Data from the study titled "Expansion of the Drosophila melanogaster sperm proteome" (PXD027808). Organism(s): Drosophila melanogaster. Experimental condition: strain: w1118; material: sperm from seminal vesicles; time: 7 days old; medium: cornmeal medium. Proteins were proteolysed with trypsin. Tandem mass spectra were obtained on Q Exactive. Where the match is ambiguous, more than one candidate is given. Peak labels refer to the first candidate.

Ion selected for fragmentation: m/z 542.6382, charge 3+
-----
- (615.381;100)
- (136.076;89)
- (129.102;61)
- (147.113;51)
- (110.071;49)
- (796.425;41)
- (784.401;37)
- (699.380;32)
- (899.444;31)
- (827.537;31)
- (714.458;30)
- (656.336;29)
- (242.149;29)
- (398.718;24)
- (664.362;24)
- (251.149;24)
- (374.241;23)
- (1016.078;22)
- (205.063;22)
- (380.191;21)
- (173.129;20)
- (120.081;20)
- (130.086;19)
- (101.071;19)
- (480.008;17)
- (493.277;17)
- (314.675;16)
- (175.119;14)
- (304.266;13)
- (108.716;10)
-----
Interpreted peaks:
y_5 615.38
imm Y 136.08
y_1-H2O 129.10
y_1 147.11
imm H 110.07
b_6 784.40
b_5 656.34
int. LQ 242.15
b_2 251.15
y_3 374.24
b_3 380.19
y_1-NH3 130.09
imm Q 101.07
b_4 493.28
Proposed peptides: {"IHELYQNILQLNK": "99%"}
Modifications: none
Formula: C74H120N20O21
Explained intensity: 61%
Backbone bonds with an ion: 8 of 12
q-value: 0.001
Organism: Drosophila melanogaster
Order not fixed by the main ion series: I1-H2, N7-I8, L9-Q10, L11-N12